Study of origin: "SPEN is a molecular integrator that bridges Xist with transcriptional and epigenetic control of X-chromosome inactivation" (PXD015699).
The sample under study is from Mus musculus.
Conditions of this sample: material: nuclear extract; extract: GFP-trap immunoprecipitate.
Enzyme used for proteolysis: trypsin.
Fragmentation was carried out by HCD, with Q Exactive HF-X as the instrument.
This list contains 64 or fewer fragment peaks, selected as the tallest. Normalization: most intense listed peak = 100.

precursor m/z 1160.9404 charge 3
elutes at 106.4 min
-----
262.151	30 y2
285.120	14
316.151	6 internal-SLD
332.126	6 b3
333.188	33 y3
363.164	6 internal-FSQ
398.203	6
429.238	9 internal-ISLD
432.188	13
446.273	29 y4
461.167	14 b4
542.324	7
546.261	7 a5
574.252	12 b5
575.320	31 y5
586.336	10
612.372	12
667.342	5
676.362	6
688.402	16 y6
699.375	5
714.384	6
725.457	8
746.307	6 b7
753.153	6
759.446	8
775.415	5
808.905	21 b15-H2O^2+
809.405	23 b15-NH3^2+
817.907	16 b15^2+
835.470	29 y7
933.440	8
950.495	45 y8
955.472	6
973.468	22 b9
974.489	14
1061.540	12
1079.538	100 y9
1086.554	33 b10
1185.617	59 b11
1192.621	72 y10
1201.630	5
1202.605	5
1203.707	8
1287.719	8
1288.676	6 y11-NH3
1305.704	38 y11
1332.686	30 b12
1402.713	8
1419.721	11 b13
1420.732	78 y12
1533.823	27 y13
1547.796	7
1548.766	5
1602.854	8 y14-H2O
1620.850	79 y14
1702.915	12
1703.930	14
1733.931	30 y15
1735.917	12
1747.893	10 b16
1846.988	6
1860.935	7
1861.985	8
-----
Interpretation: MAEEIGDKVLVFSQSLISLDLIEDFLELASR (near certain, 99%)
Calculated monoisotopic mass: 3479.8109 Da
Error: -3.3 ppm
Share of listed intensity explained: 79%
Taxon: Mus musculus
Precursor neutral mass: 3479.799 Da
Residues the ladder does not order: M1-E3, G6-D7, K8-V9, Q14-S15, S30-R31